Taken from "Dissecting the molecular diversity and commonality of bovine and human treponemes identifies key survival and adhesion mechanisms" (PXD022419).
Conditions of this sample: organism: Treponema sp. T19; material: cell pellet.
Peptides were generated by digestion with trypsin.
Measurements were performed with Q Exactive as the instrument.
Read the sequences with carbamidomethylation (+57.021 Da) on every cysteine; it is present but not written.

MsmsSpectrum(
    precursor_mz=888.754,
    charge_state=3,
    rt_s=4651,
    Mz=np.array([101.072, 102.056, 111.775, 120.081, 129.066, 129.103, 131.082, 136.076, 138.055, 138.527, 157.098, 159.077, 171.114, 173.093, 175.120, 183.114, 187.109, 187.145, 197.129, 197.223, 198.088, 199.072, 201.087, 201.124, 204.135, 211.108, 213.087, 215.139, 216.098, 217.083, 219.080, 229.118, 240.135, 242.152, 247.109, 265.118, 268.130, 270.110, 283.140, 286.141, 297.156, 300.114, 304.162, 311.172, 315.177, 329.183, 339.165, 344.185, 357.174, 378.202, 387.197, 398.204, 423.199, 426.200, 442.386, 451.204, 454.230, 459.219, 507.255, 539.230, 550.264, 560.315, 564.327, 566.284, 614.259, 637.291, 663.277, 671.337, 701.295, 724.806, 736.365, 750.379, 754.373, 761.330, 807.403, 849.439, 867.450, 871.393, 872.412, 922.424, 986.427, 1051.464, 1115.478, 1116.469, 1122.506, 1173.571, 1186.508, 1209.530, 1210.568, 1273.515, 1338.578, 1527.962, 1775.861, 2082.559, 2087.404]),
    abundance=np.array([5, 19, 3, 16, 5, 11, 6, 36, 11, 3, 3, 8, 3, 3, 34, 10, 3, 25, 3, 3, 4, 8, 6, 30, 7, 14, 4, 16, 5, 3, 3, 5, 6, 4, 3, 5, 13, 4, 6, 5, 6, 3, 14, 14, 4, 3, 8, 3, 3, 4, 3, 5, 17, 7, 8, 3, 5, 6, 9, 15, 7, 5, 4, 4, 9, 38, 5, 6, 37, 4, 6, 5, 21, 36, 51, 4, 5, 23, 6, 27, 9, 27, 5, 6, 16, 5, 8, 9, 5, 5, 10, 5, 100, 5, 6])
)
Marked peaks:
- y1 +R, 175.120
- y2 +E, 304.162
- y3 +M[Oxidation], 451.204
- y4 +Y, 614.259
- y5 +S, 701.295
- y7 +GL, 871.393
- y8 +D, 986.427
- y9 +E, 1115.478
- y10 +A, 1186.508
- y11 +S, 1273.515
- b2 +EV, 229.118
- b3 +G, 286.141
- b4 +A, 357.174
- b7 +SVQ, 671.337
- y3-CH4SO, 387.197
- y4-CH4SO, 550.264
- y5-CH4SO, 637.291
- y6-CH4SO, 750.379
- y7-CH4SO, 807.403
- y8-CH4SO, 922.424
- y10-CH4SO, 1122.506
- y12-CH4SO, 1338.578
- b2-H2O, 211.108
- b3-H2O, 268.130
- b4-H2O, 339.165
- b5-H2O, 426.200
- b8-H2O, 754.373
- b9-H2O, 867.450
- b17-H2O, 1775.861
- a1, 102.056
- a2, 201.124
- a4, 329.183
- int(GA), 129.066
- int(VG-CO), 129.103
- int(AS-CO), 131.082
- int(VG), 157.098
- int(AS), 159.077
- int(GL), 171.114
- int(AE-CO), 173.093
- int(SV), 187.109
- int(TI-CO), 187.145
- int(TI-H2O), 197.129
- int(GAS-H2O), 198.088
- int(ES-H2O), 199.072
- int(AE), 201.087
- int(TI), 215.139
- int(GAS), 216.098
- int(ES), 217.083
- int(YT-H2O), 247.109
- int(YT), 265.118
- int(TIE), 344.185
- int(TIY), 378.202
- imm(Q), 101.072
- imm(Y), 136.076
Candidate: EVGASVQTIYTIESAEDGLSYM[Oxidation]ER (99%)
Modifications: oxidation on M22
Elemental formula: C113H178N28O44S
Bond coverage: 14 of 23
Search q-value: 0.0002
Protein match: ABC transporter substrate-binding protein (HMPREF9195_00398, A0AA87TH68)
Location: 289-312
Residues the ladder does not order: E1-V2, S5-Q7, T8-E13, G18-L19